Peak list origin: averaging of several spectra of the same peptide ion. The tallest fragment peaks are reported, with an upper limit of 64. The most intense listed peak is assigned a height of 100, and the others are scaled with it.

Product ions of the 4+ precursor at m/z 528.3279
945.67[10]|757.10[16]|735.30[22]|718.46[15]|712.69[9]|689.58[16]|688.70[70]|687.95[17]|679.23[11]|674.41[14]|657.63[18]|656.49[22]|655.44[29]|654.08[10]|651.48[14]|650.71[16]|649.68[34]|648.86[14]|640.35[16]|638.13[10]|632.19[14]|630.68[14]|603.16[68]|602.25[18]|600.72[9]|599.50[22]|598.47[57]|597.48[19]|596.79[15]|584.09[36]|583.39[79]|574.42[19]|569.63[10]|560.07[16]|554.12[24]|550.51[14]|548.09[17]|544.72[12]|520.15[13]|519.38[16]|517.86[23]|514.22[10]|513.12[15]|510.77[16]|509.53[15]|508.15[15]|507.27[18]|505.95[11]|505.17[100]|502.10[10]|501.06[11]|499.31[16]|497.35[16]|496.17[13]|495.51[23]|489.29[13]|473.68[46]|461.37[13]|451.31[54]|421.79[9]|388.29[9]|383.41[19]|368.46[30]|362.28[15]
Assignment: [+304.2054]-GVGGTGK[+304.2054]PLHFK[+304.2054] (99%)
Mods: an iTRAQ 8-plex tag on the N-terminus, an iTRAQ 8-plex tag on K7 and an iTRAQ 8-plex tag on K12; Molecular formula: C76[13C]21H160N25[15N]3O23; Theoretical neutral mass: 2109.2827 Da; Matched intensity: 33%; Backbone bonds with an ion: 6 of 11; Taxon: Arabidopsis thaliana
Assigned peaks:
y1	451.31
y2	598.47
y3	735.30
y5	945.67
b1	362.28
b2	461.37
b7++	583.39
b9++	688.70
b10++	757.10
b10+++	505.17
y2 iso1	599.50

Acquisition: The sample was sourced from Arabidopsis thaliana. Fragmentation method: CID. Expect fragment mass errors of up to 0.5 m/z.